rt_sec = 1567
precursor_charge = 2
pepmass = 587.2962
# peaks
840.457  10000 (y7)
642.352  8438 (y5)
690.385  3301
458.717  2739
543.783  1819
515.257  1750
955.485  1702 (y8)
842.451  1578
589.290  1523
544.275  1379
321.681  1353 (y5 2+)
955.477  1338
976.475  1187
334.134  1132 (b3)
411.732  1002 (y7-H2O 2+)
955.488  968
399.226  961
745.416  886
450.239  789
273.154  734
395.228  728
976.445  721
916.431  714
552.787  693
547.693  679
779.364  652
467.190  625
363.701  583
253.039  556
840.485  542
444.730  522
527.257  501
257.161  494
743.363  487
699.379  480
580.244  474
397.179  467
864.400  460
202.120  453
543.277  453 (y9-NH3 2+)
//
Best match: AFDPTPEQIR 50% or something unlisted 50%
Measured neutral mass: 1172.578 Da

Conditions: Source organism: Caulobacter vibrioides NA1000. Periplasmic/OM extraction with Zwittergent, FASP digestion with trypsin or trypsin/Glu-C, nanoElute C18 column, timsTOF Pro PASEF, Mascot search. Conditions of this sample: strain: NA1000; medium: PYE. Proteins were cut into peptides with trypsin. The spectra were recorded on timsTOF Pro.